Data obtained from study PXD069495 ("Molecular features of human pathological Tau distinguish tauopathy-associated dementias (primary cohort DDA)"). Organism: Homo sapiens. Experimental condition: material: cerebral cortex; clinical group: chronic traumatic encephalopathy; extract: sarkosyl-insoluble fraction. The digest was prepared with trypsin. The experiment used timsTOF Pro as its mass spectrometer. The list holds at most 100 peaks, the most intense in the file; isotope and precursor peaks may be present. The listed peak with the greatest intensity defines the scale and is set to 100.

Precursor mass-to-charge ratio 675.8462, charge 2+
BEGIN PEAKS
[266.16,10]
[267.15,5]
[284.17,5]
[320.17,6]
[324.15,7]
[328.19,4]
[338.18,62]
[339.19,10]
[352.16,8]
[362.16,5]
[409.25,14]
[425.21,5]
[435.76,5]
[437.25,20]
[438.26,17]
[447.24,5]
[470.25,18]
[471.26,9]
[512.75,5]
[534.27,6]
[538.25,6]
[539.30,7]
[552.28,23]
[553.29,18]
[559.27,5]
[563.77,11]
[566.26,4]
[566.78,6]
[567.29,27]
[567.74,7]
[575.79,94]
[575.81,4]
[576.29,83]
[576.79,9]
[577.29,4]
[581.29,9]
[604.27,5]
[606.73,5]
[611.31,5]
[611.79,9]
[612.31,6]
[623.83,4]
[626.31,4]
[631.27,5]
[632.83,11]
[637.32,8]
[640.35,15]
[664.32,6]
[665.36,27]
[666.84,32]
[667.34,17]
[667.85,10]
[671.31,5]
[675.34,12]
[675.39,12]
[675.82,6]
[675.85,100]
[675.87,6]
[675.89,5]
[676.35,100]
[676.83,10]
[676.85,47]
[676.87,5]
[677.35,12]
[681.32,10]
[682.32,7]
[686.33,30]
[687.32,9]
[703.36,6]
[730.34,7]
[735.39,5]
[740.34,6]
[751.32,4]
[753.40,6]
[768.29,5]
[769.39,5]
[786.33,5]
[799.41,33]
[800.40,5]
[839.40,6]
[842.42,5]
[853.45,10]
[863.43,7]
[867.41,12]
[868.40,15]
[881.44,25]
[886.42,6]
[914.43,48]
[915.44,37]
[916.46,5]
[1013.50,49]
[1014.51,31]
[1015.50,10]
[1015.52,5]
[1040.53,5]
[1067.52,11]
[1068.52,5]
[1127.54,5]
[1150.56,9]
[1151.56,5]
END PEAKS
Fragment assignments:
284.17	y2
470.25	y3
686.33	y5
799.41	y6
914.43	y7
1013.50	y8
1150.56	y9
575.79	y9^2
338.18	b3
437.25	b4
552.28	b5
665.36	b6
881.44	b8
1067.52	b9
534.27	b9^2
266.16	y2-H2O
581.29	y4-H2O
566.78	y9-H2O^2
320.17	b3-H2O
863.43	b8-H2O
409.25	a4
666.84	precursor-H2O^2
675.85	precursor^2
324.15	internal-WH
328.19	internal-VDI
352.16	internal-HVD
339.19	b3+i
471.26	y3+i
576.29	y9^2+i
576.79	y9^2+2i
577.29	y9^2+3i
667.34	precursor-H2O^2+i
676.35	precursor^2+i
676.85	precursor^2+2i
677.35	precursor^2+3i
687.32	y5+i
915.44	y7+i
1014.51	y8+i
1015.52	y8+2i
1068.52	b9+i
Best hit: SLHVDISEWHK (99%)
Molecular formula: C61H91N17O18; Theoretical neutral mass: 1349.6728 Da; Precursor mass error: +3.7 ppm; Explained intensity: 70%; Source protein: Dihydropyrimidinase-related protein 2 (DPYSL2, Q16555); Position in protein: 136-146; Species: Homo sapiens; Order not fixed by the main ion series: S1-L2, S7-E8, H10-K11